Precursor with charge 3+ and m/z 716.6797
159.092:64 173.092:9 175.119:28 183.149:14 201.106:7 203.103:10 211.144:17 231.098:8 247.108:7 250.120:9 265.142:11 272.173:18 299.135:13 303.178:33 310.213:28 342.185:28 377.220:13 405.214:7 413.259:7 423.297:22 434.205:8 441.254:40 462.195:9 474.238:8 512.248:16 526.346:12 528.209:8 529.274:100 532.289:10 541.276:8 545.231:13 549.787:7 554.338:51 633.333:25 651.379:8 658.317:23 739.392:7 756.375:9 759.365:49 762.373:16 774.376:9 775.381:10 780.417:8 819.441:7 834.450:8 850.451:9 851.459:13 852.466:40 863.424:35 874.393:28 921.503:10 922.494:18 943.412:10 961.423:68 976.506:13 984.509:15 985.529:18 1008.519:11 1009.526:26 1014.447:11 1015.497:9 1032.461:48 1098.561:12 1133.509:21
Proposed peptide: MPIVIPSNYTASDTEPEQR
Assignment confidence: near certain, 99%
Could also be: n/a
Modifications: none; Chemical formula: C92H146N24O33S; Calculated mass: 2147.0205 Da; Error: -1.5 ppm; Intensity explained: 62%; Backbone bonds with an ion: 13 of 18; Residues the ladder does not order: M1-I3, P6-N8, P16-E17
Ion assignments:
  173.092 internal-TA
  175.119 y1
  183.149 internal-PI-CO
  201.106 a2
  203.103 internal-TE-CO
  211.144 internal-PI
  231.098 internal-TE
  265.142 y4 2+
  299.135 internal-PSN
  303.178 y2
  310.213 internal-PIV
  342.185 b3
  413.259 a4
  423.297 internal-PIVI
  441.254 b4
  512.248 y4-NH3
  526.346 a5
  529.274 y4
  554.338 b5
  658.317 y5
  759.365 y6
  834.450 b8-H2O
  852.466 b8
  874.393 y7
  943.412 y8-H2O
  961.423 y8
  1014.447 y9-H2O
  1032.461 y9
  1098.561 b10-H2O
  1133.509 y10
Probable second peptide in the scan: FLSHSTTPLWLTETTQQR (3+, m/z 716.04): y5 633.333, y6 762.373, b7 774.376, y7 863.424, y8 976.506

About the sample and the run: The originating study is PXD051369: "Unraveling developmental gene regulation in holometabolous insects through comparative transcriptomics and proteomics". The sample was taken from Bombyx mori. Enzyme used for proteolysis: trypsin. MS instrument: Orbitrap Exploris 480 | fragmentation: HCD.